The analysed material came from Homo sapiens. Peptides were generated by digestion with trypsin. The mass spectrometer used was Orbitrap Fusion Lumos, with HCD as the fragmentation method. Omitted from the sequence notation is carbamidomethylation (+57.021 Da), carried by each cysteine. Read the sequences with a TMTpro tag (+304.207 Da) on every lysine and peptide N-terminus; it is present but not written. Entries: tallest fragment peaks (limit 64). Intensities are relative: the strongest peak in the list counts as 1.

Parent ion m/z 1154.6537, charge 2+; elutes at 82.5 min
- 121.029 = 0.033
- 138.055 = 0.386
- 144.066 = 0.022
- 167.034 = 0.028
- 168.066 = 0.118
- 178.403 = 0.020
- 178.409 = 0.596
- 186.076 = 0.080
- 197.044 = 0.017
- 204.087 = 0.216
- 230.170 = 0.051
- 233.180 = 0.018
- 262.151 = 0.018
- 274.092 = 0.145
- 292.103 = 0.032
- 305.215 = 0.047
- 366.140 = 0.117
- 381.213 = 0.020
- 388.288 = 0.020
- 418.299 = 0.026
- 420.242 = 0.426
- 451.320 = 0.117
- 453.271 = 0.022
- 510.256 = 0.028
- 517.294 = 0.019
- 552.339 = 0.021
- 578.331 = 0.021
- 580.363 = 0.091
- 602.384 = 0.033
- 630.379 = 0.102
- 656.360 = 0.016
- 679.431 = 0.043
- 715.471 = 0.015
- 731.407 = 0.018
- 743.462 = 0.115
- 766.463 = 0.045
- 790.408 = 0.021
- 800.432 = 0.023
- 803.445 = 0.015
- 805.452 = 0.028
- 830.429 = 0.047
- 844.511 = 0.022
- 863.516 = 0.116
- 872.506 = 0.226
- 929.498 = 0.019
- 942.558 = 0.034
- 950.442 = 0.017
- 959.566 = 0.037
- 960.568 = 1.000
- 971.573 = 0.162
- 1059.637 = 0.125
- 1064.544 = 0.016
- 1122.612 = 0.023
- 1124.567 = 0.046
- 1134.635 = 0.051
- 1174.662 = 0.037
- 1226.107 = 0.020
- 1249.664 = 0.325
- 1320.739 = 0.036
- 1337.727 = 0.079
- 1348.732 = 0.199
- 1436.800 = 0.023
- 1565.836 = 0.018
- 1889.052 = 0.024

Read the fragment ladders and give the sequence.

With a charge of 2+, the precursor at m/z 1154.6537 amounts to 2307.293 Da as a neutral molecule.

The y-ion series, read from the C-terminus, with a start of 19.018 (water plus a proton):
y1 451.320: +432.302 = K(+304.21)
y2 580.363: +129.043 = E
y3 679.431: +99.068 = V
y4 766.463: +87.032 = S
y5 863.516: +97.053 = P
y6 960.568: +97.052 = P
y7 1059.637: +99.069 = V
y8 1174.662: +115.025 = D
y9 1337.727: +163.065 = Y
y10 1436.800: +99.073 = V
y11 1565.836: +129.036 = E
y? 1889.052: +323.216 = a stretch that the mass alone does not identify
Going from the last y ion to the whole peptide (MH+): 419.25 = D with the terminal +304.21

b series | from N-terminus | start H+ (1.007):
b1 420.242: +419.235 = D with the terminal +304.21
b2 517.294: +97.052 = P
b3 630.379: +113.085 = L/I
b4 743.462: +113.083 = L/I
b5 872.506: +129.044 = E
b6 971.573: +99.067 = V
b7 1134.635: +163.062 = Y
b8 1249.664: +115.029 = D
b9 1348.732: +99.068 = V

Match = DPLLEVYDVPPSVEK, mass (calc.) = 2307.286 Da. Telling L from I takes more than these masses.

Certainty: secure, 99%
Ion assignments: cleaved tag 305.215; int. VPPS 381.213; b1 420.242; y1 451.320; int. PLLE 453.271; int. PPSVE 510.256; b2 517.294; int. PLLEV 552.339; y2 580.363; a3 602.384; b3 630.379; y3 679.431; a4 715.471; b4 743.462; y4 766.463; a5 844.511; y5 863.516; b5 872.506; y6-H2O 942.558; y6 960.568; b6 971.573; y7 1059.637; b7 1134.635; y8 1174.662; b8 1249.664; a9 1320.739; y9 1337.727; b9 1348.732; y10 1436.800; y11 1565.836; y14 1889.052